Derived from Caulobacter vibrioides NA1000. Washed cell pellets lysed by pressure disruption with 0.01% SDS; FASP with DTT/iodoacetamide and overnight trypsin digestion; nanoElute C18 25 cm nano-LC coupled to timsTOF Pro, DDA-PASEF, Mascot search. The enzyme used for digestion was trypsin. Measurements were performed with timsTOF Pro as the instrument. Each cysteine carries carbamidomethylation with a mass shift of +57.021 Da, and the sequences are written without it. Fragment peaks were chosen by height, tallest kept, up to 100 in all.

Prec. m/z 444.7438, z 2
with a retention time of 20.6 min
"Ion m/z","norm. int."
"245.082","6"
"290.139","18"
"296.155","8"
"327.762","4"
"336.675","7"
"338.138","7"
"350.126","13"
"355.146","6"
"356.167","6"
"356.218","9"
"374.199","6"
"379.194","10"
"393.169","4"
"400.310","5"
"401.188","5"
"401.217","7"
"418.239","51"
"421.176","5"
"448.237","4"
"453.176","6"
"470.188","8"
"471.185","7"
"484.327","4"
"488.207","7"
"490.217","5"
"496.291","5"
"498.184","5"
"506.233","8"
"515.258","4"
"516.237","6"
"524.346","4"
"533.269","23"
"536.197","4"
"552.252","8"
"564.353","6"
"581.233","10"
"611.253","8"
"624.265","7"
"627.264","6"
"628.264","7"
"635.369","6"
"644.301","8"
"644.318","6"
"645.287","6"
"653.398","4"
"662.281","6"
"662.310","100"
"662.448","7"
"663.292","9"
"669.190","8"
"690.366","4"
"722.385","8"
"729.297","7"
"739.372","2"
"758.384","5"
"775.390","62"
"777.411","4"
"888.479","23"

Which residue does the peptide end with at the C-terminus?
That is arginine (R).

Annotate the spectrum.
y3 +KDR: 418.239
y4 +D: 533.269
y5 +E: 662.310
y6 +L: 775.390
b3 +ILE: 356.218
y3-NH3: 401.217
y4-H2O: 515.258
y4-NH3: 516.237
y5-H2O: 644.301
y5-NH3: 645.287
y6-H2O^2: 379.194
precursor: 888.479

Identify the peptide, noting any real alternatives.
ILEDKDR
Estimated confidence: confident
Alternatives: nothing close

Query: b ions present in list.
b3.